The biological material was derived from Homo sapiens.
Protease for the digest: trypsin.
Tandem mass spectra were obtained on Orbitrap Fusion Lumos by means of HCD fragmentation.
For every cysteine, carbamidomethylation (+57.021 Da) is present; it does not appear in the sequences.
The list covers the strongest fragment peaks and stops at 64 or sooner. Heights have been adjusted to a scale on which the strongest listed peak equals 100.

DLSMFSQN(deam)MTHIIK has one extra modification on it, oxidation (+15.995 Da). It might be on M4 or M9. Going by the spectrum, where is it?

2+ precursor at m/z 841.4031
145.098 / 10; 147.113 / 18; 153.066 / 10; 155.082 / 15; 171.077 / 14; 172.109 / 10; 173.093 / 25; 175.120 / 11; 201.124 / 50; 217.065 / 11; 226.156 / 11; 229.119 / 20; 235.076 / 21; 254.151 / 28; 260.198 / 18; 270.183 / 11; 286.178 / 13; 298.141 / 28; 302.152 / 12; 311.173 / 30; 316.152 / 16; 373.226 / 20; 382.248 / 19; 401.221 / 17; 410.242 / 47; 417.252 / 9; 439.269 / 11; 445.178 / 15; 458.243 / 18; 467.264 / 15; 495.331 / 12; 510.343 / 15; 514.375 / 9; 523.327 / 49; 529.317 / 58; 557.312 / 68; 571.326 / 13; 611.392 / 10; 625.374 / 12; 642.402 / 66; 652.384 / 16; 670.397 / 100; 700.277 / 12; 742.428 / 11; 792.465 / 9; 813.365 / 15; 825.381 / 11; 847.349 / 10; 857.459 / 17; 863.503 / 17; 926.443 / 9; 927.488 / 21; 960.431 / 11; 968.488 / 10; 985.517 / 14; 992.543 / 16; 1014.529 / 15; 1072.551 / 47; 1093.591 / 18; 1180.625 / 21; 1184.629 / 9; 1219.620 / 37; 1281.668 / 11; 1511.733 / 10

With the modification on M4 there is a fit to y7 at 857.459, y9 at 1072.551 and y10 at 1219.620; with it on M9 there is not. M4 carries the modification: DLSM(ox)FSQN(deam)MTHIIK.

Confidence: very high
Explained peaks:
y1	147.113
a2	201.124
b2	229.119
y2	260.198
b3-18	298.141
b3	316.152
b4-18	445.178
y4	510.343
y5	611.392
y6	742.428
y7	857.459
y8-17	968.488
y8	985.517
y9	1072.551
y10	1219.620